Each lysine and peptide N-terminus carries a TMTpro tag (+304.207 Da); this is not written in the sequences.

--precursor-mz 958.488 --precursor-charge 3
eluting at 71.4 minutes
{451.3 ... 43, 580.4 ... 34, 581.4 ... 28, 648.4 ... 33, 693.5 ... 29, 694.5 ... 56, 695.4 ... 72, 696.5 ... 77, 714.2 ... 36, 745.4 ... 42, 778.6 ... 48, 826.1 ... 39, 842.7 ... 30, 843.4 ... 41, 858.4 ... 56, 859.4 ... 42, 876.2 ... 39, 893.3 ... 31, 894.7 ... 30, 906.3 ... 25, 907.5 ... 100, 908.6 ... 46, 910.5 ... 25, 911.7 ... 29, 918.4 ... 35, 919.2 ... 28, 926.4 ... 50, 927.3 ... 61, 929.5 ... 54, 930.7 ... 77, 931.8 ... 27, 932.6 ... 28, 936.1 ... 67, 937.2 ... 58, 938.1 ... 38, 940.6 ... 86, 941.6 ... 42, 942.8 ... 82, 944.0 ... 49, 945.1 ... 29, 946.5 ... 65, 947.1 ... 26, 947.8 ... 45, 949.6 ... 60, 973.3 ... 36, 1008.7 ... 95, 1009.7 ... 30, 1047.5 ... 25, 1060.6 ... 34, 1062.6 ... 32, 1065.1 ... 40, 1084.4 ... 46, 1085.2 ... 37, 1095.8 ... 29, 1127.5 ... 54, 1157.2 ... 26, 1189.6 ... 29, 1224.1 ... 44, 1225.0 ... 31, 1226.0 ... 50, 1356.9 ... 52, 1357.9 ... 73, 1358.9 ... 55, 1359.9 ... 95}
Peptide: AKEEASAMEEEMALAEEQLR, 99%
Mods: only the fixed ones
Chemical formula: C108[13C]14H203N27[15N]4O43S2
Monoisotopic mass: 2872.4444 Da
Matched intensity: 21%
Bond coverage: 7 of 19
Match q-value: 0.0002
Taxon: Homo sapiens
Measured neutral mass: 2872.442 Da
Interpreted peaks: {"745.4": "y6", "858.4": "y7", "929.5": "y8", "1060.6": "y9", "1189.6": "y10", "648.4": "b7++", "778.6": "b9++", "843.4": "b10++", "907.5": "b11++", "973.3": "b12++", "1008.7": "b13++", "1065.1": "b14++"}

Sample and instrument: The sample was sourced from Homo sapiens. Recorded for this sample: strain: HEK293T; material: cultured cells; extract: AHA-labelled newly synthesized proteins, streptavidin enrichment. Protease: trypsin. Mass spectrometer: Orbitrap Fusion Lumos. Fragmentation method: CID. Low-resolution MS/MS; allow 0.5 m/z on fragment masses.